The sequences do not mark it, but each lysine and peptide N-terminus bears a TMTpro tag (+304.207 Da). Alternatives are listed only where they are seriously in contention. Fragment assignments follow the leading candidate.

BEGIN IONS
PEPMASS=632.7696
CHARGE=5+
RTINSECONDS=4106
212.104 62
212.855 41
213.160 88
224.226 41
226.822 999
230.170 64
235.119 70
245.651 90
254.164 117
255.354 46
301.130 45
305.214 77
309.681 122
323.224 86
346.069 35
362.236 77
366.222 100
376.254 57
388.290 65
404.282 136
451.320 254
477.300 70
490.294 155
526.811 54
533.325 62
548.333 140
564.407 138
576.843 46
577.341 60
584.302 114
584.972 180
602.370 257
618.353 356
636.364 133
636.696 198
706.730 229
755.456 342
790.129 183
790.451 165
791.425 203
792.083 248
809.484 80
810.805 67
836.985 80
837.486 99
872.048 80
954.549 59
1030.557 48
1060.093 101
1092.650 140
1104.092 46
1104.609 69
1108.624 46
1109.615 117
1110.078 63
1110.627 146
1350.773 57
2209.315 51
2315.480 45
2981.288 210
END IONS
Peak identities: 451.320: y1 +K | 809.484: y4 +PNF | 755.456: y8^2+ | 836.985: y9^2+ +Y | 636.364: y11^3+ +PH | 706.730: y13^3+ +PN | 362.236: b1 +G | 490.294: b2 +Q | 618.353: b3 +Q | 305.214: intact tag | 636.696: y11^3+ isotope | 837.486: y9^2+ isotope
Plausible peptides:
#1 GQQLVLVPNPHYPGNKPNFK: 90%
Precursor mass error: -1.8 ppm
Explained intensity: 27%
Backbone bonds with an ion: 9 of 19
Precursor neutral mass: 3158.812 Da
Stretches of unproven order: L4-V7, P8-N9, P10-H11, P13-K16, P17-F19

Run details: Digestion was done with trypsin. Run on Orbitrap Fusion Lumos.